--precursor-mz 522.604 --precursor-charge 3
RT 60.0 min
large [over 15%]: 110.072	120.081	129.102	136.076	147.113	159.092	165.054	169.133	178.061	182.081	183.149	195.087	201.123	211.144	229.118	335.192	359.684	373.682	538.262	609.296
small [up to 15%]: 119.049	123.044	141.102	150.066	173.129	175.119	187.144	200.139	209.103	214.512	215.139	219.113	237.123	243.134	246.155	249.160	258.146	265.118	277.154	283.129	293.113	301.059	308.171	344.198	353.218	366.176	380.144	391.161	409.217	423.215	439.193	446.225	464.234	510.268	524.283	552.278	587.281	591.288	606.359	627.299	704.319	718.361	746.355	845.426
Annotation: [(182.081, "y1 +Y"), (283.129, "y2 +T"), (195.087, "b2 +GH"), (308.171, "b3 +I"), (409.217, "b4 +T"), (538.262, "b5 +E"), (609.296, "b6 +A"), (746.355, "b7 +H"), (373.682, "b7++"), (845.426, "b8 +V"), (423.215, "b8++"), (265.118, "y2-H2O"), (380.144, "y3-H2O"), (591.288, "b6-H2O"), (510.268, "a5"), (718.361, "a7"), (439.193, "int TEAH"), (110.072, "imm. H"), (136.076, "imm. Y")]
Possible peptides:
1) GHITEAHVPIIDTY: 99%
Modifications: none | Cleavages seen: 9 of 13 | Protein match: NADPH-dependent aldose reductase GRE3 (GRE3, P38715) | Location: 139-152 | Precursor neutral mass: 1564.790 Da | Cleavage: one end was not made by the enzyme | Residues the ladder does not order: G1-H2, P9-D12

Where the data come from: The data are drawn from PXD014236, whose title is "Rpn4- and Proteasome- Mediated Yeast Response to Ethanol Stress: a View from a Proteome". The sample was taken from Saccharomyces cerevisiae. Sample details: medium: YPD. Protein digestion was performed with trypsin. Source instrument: Q Exactive HF.